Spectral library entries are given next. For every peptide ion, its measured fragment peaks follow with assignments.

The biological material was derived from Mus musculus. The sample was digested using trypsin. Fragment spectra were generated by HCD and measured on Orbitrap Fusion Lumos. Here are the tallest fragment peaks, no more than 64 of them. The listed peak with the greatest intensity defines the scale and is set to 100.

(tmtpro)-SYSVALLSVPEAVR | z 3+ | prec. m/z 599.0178
110.071 (22%)  120.081 (17%)  136.076 (15%) [imm(Y)]  157.133 (6%) [AL-CO internal]  158.092 (6%) [y1-NH3]  175.119 (24%) [y1]
178.053 (9%)  178.256 (27%)  178.266 (20%)  185.129 (6%) [AL internal]  201.123 (5%) [LS internal]  210.026 (13%)
227.103 (12%) [PE internal]  230.170 (10%)  286.164 (12%) [y5++]  296.197 (10%)  298.140 (10%) [PEA internal]  305.214 (11%) [tag ion]
323.225 (11%)  345.225 (16%) [y3]  348.258 (7%)  362.204 (28%)  371.210 (13%)  388.289 (11%)
392.247 (7%) [b1]  397.208 (6%) [VPEA internal]  406.727 (16%)  451.321 (26%)  452.284 (14%)  462.776 (6%)
476.773 (6%)  478.004 (7%)  502.817 (6%)  516.815 (11%)  523.320 (7%)  548.374 (6%)
554.295 (12%) [y5-NH3]  555.309 (11%) [b2]  571.320 (100%) [y5]  624.332 (32%) [b3-H2O]  636.405 (8%)  642.343 (44%) [b3]
647.403 (6%)  667.396 (7%)  670.390 (19%) [y6]  703.410 (7%)  713.413 (7%) [a4]  723.404 (12%) [b4-H2O]
737.416 (7%)  739.400 (13%)  741.412 (46%) [b4]  750.500 (5%)  751.373 (6%)  757.421 (77%) [y7]
812.449 (100%) [b5]  814.467 (14%)  850.499 (8%)  852.483 (8%)  870.505 (35%) [y8]  925.533 (26%) [b6]
983.590 (9%) [y9]  1040.577 (16%)  1054.627 (6%) [y10]  1107.639 (7%) [b8-H2O]
Probability: 0.99

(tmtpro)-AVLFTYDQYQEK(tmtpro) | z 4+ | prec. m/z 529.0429
101.071 (11%) [imm(Q)]  110.071 (12%)  120.081 (70%) [imm(F)]  136.071 (4%)  136.076 (77%) [imm(Y)]  158.964 (7%)
159.092 (10%)  178.255 (14%)  178.265 (20%)  194.648 (5%)  210.026 (5%)  230.171 (7%)
237.123 (21%) [TY-CO internal]  241.082 (8%)  244.093 (10%) [DQ internal]  247.107 (5%) [TY-H2O internal]  249.123 (8%) [FT internal]  257.077 (11%)
258.108 (5%) [QE internal]  263.056 (5%)  265.119 (9%) [TY internal]  279.098 (6%) [YD internal]  305.215 (13%) [tag ion]  329.193 (13%)
343.191 (11%)  345.708 (5%) [y3-H2O++]  376.252 (42%) [b1]  380.145 (9%) [TYD internal]  388.289 (12%)  407.157 (10%) [YDQ internal]
407.710 (7%)  409.758 (5%)  442.272 (6%)  451.320 (59%) [y1]  472.233 (6%)  472.770 (7%)
474.318 (7%)  475.282 (7%)  475.320 (89%) [b2]  477.294 (20%)  478.780 (14%)  491.291 (6%)
499.293 (10%)  515.316 (5%)  548.804 (10%)  562.352 (6%) [y2-H2O]  580.362 (60%) [y2]  587.404 (6%)
588.404 (100%) [b3]  612.834 (5%)  614.383 (5%)  647.351 (5%)  673.386 (4%)  691.396 (21%) [y3-NH3]
708.423 (20%) [y3]  735.475 (22%) [b4]  818.510 (8%) [b5-H2O]  841.052 (5%)  871.486 (16%) [y4]  1114.581 (5%)
1139.954 (5%)  1240.252 (4%)  1293.437 (5%)  1784.672 (5%)
Probability: 0.99